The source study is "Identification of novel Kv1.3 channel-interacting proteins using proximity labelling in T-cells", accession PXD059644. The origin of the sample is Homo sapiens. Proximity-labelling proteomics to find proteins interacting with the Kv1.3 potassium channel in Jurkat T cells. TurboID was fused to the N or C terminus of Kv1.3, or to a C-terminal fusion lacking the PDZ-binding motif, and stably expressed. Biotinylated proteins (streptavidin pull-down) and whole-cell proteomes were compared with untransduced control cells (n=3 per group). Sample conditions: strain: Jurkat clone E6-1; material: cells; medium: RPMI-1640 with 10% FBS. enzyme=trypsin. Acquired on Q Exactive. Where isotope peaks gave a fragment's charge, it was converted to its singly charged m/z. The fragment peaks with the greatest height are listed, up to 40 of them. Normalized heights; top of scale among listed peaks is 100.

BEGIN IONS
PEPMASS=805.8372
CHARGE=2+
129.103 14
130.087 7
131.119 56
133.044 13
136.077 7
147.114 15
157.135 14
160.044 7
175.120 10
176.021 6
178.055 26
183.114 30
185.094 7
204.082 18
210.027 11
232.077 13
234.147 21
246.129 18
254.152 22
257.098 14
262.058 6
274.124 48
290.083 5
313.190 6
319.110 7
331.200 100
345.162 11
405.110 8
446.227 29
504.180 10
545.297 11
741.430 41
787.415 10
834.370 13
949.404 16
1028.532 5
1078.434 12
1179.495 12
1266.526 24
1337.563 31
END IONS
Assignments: 129.103 [y1-H2O], 130.087 [y1-NH3], 133.044 [imm C(cam)], 147.114 [y1], 185.094 [internal PS], 204.082 [internal C(+57.02)A-CO], 232.077 [internal C(+57.02)A], 234.147 [y2], 246.129 [a2], 274.124 [b2], 290.083 [internal C(+57.02)E], 313.190 [y3-H2O], 319.110 [internal C(+57.02)AS], 331.200 [y3], 345.162 [b3], 405.110 [internal EDC(+57.02)], 446.227 [y4], 504.180 [internal DC(+57.02)EV], 545.297 [y5], 834.370 [y7], 949.404 [y8], 1179.495 [y10], 1266.526 [y11], 1337.563 [y12]
Match: LC(+57.02)ASTEDC(+57.02)EVDPSK (0.99)
Modifications: carbamidomethylation on C2 and carbamidomethylation on C8
Chemical formula: C63H103N17O28S2
Calculated mass: 1609.6600 Da
Precursor error: -0.1 ppm
Explained intensity: 62%
Bond coverage: 10 of 13
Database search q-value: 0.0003
Source protein: RAS protein activator like-3 (RASAL3, Q86YV0)
Position in protein: 532-545
Species: Homo sapiens
Measured neutral mass: 1609.660 Da
Order taken from the database: L1-C2, T5-E6, C8-E9